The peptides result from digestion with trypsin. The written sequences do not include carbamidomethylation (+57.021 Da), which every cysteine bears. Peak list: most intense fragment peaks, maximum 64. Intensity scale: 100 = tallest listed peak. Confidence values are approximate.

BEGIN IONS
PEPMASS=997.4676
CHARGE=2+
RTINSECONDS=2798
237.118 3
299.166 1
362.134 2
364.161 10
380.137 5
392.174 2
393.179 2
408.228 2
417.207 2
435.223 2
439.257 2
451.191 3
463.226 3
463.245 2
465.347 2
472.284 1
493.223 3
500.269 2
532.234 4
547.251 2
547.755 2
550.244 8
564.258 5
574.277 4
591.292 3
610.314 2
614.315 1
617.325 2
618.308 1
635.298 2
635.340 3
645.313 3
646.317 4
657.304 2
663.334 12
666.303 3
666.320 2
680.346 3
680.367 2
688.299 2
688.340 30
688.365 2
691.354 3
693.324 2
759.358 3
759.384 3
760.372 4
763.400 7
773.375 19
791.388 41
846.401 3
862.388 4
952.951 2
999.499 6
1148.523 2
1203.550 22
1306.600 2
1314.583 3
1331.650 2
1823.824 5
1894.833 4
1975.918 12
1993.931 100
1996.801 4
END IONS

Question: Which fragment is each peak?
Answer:
364.161 → y3 +CGK
463.226 → y4 +V
591.292 → y5 +Q
688.340 → y6 +P
759.384 → y7 +A
846.401 → y8 +S
1203.550 → y11 +PEM
666.303 → y12(2+) +Q
1823.824 → y16
1894.833 → y17 +A
435.223 → b4
550.244 → b5 +D
663.334 → b6 +L
791.388 → b7 +Q
1148.523 → b10 +PEM
1306.600 → b12 +SA
574.277 → y5-NH3
1314.583 → y12-NH3
657.304 → y12-H2O(2+)
417.207 → b4-H2O
532.234 → b5-H2O
645.313 → b6-H2O
773.375 → b7-H2O
635.340 → a6
1993.931 → precursor
493.223 → int(TYDL)

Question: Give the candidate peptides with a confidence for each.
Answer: VATYDLQPEMSAPQVCGK
P(correct): 99%

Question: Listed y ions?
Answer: y3, y4, y5, y6, y7, y8, y11, y12, y16 and y17.

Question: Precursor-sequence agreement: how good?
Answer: Taking 997.4715 as the calculated m/z, the error equals -3.9 ppm.